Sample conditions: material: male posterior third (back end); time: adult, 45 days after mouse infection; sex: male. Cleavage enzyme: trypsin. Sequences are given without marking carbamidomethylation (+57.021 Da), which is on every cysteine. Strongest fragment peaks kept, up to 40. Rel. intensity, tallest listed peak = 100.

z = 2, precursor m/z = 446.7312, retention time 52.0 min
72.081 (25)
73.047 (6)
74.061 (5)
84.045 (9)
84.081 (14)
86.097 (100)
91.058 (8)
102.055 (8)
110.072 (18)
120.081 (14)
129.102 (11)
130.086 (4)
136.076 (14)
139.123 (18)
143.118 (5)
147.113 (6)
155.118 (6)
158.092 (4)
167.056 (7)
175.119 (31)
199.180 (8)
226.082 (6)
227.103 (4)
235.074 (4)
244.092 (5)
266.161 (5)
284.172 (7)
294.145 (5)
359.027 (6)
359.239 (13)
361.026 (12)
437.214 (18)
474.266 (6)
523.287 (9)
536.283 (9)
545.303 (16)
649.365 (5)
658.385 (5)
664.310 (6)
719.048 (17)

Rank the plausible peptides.
M[Oxidation]SIADALR [0.99]

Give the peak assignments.
86.097: immonium L/I | 158.092: y1-NH3 | 175.119: y1 | 235.074: b2 | 359.239: y3 | 474.266: y4 | 545.303: y5 | 658.385: y6

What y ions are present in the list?
y1, y3, y4, y5 and y6.

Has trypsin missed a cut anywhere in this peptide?
No, none.

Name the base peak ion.
m/z 86.097 represents immonium L/I, namely the immonium ion of leucine or isoleucine.